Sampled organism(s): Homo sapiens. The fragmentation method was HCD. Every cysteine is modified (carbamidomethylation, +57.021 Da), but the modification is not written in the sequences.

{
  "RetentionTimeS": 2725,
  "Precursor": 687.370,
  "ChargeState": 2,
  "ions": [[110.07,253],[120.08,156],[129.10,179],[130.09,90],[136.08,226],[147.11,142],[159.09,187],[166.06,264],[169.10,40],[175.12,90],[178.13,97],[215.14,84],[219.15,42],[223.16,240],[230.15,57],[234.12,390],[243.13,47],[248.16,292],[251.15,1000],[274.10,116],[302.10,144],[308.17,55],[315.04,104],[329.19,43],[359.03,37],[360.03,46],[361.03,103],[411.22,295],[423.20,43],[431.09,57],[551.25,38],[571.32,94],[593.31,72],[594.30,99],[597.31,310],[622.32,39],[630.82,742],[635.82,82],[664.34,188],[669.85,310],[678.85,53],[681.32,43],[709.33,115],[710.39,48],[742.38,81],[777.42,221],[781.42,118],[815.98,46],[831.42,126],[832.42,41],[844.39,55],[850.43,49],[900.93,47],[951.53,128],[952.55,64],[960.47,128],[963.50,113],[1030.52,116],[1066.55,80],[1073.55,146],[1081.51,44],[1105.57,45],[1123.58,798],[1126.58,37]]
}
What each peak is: 110.07 imm(H), 129.10 y1-H2O, 130.09 y1-NH3, 136.08 imm(Y), 147.11 y1, 159.09 imm(W), 223.16 a2, 230.15 y2-H2O, 248.16 y2, 251.15 b2, 308.17 b3, 411.22 y3, 423.20 b4, 593.31 b6, 597.31 y4, 630.82 y11++, 664.34 b7, 678.85 precursor-NH3++, 710.39 y5, 777.42 b8, 781.42 y6, 951.53 y8, 963.50 b9, 1066.55 y9, 1105.57 y10-H2O, 1123.58 y10, 1126.58 b10
Proposed sequence: LHGDGLAIWYTK
Chance of being right: 99%
Modified residues: none; Molecular formula: C65H96N16O17; Monoisotopic mass: 1372.7139 Da; Explained intensity: 62%; Bond coverage: 10 of 11; Species: Homo sapiens